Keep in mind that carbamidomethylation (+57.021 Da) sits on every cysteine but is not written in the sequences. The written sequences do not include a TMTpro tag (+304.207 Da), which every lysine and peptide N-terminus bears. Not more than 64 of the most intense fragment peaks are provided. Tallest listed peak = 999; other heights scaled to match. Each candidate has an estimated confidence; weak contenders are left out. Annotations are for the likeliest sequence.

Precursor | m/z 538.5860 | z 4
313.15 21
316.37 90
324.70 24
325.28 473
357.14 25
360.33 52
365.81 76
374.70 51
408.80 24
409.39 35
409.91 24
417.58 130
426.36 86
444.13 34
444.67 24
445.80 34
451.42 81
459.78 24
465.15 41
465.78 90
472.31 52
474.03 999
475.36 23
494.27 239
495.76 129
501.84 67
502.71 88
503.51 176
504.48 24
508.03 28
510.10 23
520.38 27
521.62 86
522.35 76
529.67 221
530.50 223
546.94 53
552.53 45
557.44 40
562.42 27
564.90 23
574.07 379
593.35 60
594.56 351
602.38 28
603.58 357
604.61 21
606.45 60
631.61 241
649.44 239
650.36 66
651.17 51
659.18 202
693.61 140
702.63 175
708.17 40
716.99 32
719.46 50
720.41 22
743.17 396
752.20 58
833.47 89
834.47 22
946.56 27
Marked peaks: y1 +K at 451.42; y2 +T at 552.53; y3 +P at 649.44; y3^2 at 325.28; y7^2 at 503.51; y8^2 +S at 546.94; y9^2 +L at 603.58; y11^2 +NI at 716.99; b3 +STL at 606.45; b4 +L at 719.46; b5 +N at 833.47; b6 +I at 946.56; b6^2 at 474.03; b7^2 +L at 530.50; b8^2 +S at 574.07; b10^2 +GL at 659.18; b11^2 +S at 702.63; y9-H2O^2 at 594.56; b7-H2O^2 at 521.62; b11-H2O^2 at 693.61; b12-H2O^2 at 743.17; y3 M+1 at 650.36; b4 M+1 at 720.41; b5 M+1 at 834.47
Best candidate: STLLNILSGLSVPTK [near certain]
Modified residues: only the fixed ones
Elemental formula: C85[13C]14H173N19[15N]4O28
Calculated mass: 2150.3172 Da
Error: -1.0 ppm
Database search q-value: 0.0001
Protein: ABC-type organic anion transporter ABCA8B (Abca8b, Q8K440)
Observed mass: 2150.315 Da
Residues the ladder does not order: S1-L3, G9-L10

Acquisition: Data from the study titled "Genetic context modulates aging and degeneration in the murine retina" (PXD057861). Species sampled: Mus musculus. Proteomics part of a multi-omics study of retinal aging across nine genetically diverse mouse strains (C57BL/6J, 129S1/SvImJ, NZO/HlLtJ, WSB/EiJ, CAST/EiJ, PWK/PhJ, NOD/ShiLtJ, A/J, BALB/cJ) at 4, 12 and 18+ months in both sexes. Retinal samples were randomized into TMTpro 16-plex multiplexes with a pooled carrier channel, so each run mixes strains and ages. Sample details: material: retina; mixed conditions: nine mouse strains at 4, 12 and 18 months, both sexes, plus pooled carrier channel. Digestion protease: trypsin. Instrument = Orbitrap Eclipse; fragmentation = CID. Fragment tolerance: 0.5 m/z.